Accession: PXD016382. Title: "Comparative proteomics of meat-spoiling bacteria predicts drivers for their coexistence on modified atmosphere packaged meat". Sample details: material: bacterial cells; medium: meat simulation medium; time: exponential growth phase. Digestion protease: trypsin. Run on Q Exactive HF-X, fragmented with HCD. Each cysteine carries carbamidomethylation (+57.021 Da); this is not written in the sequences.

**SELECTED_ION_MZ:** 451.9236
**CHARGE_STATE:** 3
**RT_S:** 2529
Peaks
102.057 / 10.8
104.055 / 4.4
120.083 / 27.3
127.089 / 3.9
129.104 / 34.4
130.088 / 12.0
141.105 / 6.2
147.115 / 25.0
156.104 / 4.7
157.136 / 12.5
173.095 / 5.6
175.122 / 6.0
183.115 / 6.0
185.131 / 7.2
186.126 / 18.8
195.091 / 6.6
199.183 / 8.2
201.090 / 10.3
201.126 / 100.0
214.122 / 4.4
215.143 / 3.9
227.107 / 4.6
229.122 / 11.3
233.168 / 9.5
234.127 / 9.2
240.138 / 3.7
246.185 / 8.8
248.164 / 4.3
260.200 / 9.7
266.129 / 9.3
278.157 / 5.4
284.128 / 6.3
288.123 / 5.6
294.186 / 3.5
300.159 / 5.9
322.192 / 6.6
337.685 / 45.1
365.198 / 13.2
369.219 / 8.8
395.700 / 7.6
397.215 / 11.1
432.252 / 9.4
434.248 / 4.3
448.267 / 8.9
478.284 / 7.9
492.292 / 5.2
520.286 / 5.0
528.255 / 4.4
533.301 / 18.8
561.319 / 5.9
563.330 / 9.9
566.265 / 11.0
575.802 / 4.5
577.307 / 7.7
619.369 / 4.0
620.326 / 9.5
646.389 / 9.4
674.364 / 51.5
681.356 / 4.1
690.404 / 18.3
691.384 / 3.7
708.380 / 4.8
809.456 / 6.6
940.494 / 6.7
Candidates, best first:
1) GHAVITELTGEVK (very high, 99%)
PTMs: none | Monoisotopic mass: 1352.7300 Da | Mass error: +14.0 ppm | Explained intensity: 24% | Bonds covered: 9 of 12 | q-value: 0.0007 | Protein match: DNA-directed RNA polymerase subunit beta' (rpoC, P77839) | Protein positions: 967-979 | Observed mass: 1352.749 Da | Residues the ladder does not order: G1-H2, T6-E7, G10-E11
Peak assignments:
147.115	y1
246.185	y2
432.252	y4
533.301	y5
646.389	y6
195.091	b2
266.129	b3
365.198	b4
478.284	b5
708.380	b7
129.104	y1-H2O
130.088	y1-NH3
561.319	b6-H2O
102.057	immonium E